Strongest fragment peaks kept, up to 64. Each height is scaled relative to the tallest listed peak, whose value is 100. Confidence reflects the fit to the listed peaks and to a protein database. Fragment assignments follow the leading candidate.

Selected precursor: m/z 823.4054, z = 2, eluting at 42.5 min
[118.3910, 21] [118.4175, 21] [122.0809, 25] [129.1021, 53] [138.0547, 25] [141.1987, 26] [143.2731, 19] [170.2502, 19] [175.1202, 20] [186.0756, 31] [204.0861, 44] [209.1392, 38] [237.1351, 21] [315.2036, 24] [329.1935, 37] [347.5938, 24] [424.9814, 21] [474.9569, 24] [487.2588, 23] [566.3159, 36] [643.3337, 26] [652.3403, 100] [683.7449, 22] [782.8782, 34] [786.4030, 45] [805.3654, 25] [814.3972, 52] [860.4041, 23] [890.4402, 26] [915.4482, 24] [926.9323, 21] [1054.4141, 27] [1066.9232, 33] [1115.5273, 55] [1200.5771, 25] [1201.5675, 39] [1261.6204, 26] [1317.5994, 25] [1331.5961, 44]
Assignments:
175.1202 → y1
329.1935 → y3
487.2588 → y5
786.4030 → y8
915.4482 → y9
1115.5273 → y11
1331.5961 → y13
315.2036 → b3
860.4041 → b8
1317.5994 → b13
814.3972 → precursor-H2O 2+
Best match: KSVSEEAEGIESAPGR 0.90
Mods: none
Calculated monoisotopic mass: 1644.7955 Da
Error: +0.5 ppm
Share of listed intensity explained: 30%
Backbone bonds with an ion: 7 of 15
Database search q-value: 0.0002
Measured neutral mass: 1644.796 Da
Order not fixed by the main ion series: K1-V3, S4-E5, E6-A7, G9-E11, S12-A13, P14-G15

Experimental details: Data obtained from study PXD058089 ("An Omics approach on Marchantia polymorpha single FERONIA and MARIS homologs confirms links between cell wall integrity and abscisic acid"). The biological source of the sample is Marchantia polymorpha. The peptides come from proteins digested with trypsin. Precursors were fragmented using HCD; instrument: Q Exactive Plus.